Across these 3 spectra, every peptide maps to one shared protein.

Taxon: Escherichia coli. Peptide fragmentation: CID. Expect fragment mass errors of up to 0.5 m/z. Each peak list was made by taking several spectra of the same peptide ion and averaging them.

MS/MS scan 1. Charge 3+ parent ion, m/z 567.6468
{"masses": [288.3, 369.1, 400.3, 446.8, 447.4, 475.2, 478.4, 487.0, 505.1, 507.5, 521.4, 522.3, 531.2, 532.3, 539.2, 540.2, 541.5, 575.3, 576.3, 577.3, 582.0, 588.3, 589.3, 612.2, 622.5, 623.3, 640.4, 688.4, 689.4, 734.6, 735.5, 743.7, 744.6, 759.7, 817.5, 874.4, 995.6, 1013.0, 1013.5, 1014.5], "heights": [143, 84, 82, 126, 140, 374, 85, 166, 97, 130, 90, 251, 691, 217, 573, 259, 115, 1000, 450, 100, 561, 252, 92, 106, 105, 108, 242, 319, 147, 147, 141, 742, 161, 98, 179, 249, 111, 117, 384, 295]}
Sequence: TNPLLTPFELPPFSK
Estimated confidence: 99%
Close rivals: none in contention
Peak labels:
ion	m/z
y4	478.4
y5 +P	575.3
y5^2	288.3
y6 +L	688.4
y7 +E	817.5
y9^2 +PF	531.2
y10^2 +T	582.0
y13^2 +PLL	743.7
b5	539.2
b6 +T	640.4
b7^2 +P	369.1
b9 +FE	1013.5
b9^2	507.5
y7-H2O^2	400.3
b6-NH3	623.3
b5-NH3 or y9-H2O^2	522.3
b13^2 or y13-H2O^2	734.6
b5 iso1	540.2
y5 iso1	576.3
y6 iso1	689.4
b9 iso1	1014.5

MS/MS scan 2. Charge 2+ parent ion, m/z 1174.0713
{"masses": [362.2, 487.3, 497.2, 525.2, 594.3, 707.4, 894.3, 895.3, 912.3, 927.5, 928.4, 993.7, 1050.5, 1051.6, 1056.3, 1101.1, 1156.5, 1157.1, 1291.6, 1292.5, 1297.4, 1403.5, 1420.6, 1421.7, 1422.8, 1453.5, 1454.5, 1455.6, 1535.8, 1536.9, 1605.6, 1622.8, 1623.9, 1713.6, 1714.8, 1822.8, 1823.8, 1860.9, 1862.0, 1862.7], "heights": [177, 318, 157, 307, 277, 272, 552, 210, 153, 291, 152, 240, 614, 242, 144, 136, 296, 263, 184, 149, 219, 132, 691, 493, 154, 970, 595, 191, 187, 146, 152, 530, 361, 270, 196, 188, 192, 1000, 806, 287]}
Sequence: Q[Gln->pyro-Glu]HLYSISDEQLRPYFPENK
Estimated confidence: 99%
Close rivals: none in contention
Peak labels:
ion	m/z
y4	487.3
y7 +PYF	894.3
y8 +R	1050.5
y10 +QL	1291.6
y11 +E	1420.6
y12 +D	1535.8
y13 +S	1622.8
y15 +SI	1822.8
y15^2	912.3
y16^2 +Y	993.7
b3 +Q[Gln->pyro-Glu]HL	362.2
b4 +Y	525.2
b8	927.5
b9 +E	1056.3
b11 +QL	1297.4
b12 +R	1453.5
b14 +PY	1713.6
b15 +F	1860.9
b18^2 +PEN	1101.1
y13-NH3	1605.6
b5-H2O	594.3
b6-H2O	707.4
a4	497.2
a10	1156.5
y7 iso1	895.3
b8 iso1	928.4
y8 iso1	1051.6
y10 iso1	1292.5
y11 iso1	1421.7
b12 iso1	1454.5
y12 iso1	1536.9
y13 iso1	1623.9
y15 iso1	1823.8
b15 iso1	1862.0

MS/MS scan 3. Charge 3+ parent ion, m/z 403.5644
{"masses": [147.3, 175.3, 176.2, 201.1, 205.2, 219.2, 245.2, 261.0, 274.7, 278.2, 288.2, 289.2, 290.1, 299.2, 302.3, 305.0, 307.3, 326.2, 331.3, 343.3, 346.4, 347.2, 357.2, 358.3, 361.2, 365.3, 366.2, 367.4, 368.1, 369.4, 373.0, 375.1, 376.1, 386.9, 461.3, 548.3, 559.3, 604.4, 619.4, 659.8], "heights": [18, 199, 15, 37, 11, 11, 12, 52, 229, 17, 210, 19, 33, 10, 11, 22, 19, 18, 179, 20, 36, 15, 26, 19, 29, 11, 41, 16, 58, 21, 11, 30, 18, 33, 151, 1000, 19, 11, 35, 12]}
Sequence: NYQAALFILR
Estimated confidence: 99%
Close rivals: none in contention
Peak labels:
ion	m/z
y1 +R	175.3
y2 +L	288.2
y3^2 +I	201.1
b8^2	461.3
b5^2 or y4^2	274.7
y5^2 or b6^2	331.3
y4 or b5	548.3

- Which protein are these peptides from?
  Oligopeptidase A (prlC, P27298).

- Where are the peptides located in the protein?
  TNPLLTPFELPPFSK (2-16), QHLYSISDEQLRPYFPENK (343-361), NYQAALFILR (541-550).

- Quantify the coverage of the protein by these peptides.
  44 of 680 amino acid residues (6%).